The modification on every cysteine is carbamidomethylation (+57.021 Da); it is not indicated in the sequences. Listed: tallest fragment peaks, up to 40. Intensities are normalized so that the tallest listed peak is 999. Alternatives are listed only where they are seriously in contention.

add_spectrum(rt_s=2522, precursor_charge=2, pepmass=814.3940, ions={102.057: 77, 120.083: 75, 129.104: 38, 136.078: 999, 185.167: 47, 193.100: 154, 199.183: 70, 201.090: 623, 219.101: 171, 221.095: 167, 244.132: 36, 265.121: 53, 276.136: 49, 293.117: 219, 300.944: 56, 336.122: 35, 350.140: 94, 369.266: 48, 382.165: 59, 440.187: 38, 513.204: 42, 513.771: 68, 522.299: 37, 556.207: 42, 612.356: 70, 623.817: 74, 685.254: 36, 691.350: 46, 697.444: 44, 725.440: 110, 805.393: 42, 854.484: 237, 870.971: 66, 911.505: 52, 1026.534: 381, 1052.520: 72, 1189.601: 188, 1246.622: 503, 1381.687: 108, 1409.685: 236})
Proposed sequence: IVRDQLEGDYGYEA
Confidence: secure, 99%
Competing matches: n/a
Mods: none
Molecular formula: C71H106N18O26
Calculated monoisotopic mass: 1626.7526 Da
Explained intensity: 88%
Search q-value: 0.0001
Protein's organism: Carnobacterium maltaromaticum
Observed mass: 1626.773 Da
Stretches of unproven order: I1-R3, D4-Q5, E13-A14
What each peak is:
| m/z | ion |
|---|---|
| 102.057 | imm. E |
| 136.078 | imm. Y |
| 185.167 | a2 |
| 193.100 | int YG-CO |
| 201.090 | y2-H2O |
| 219.101 | y2 |
| 221.095 | int YG |
| 265.121 | int YE-CO |
| 293.117 | int YE |
| 336.122 | int GDY |
| 350.140 | int GYE |
| 369.266 | b3 |
| 382.165 | y3 |
| 513.204 | int YGYE |
| 513.771 | b9++ |
| 612.356 | b5 |
| 623.817 | b11++ |
| 697.444 | a6 |
| 725.440 | b6 |
| 805.393 | prec-H2O++ |
| 854.484 | b7 |
| 911.505 | b8 |
| 1026.534 | b9 |
| 1189.601 | b10 |
| 1246.622 | b11 |
| 1381.687 | a12 |
| 1409.685 | b12 |

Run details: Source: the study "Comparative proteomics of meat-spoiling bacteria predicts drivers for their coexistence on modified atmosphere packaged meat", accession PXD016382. Sample details: material: bacterial cells; medium: meat simulation medium; time: exponential growth phase. Enzyme: trypsin. Fragmentation was carried out by HCD, with Q Exactive HF-X as the instrument.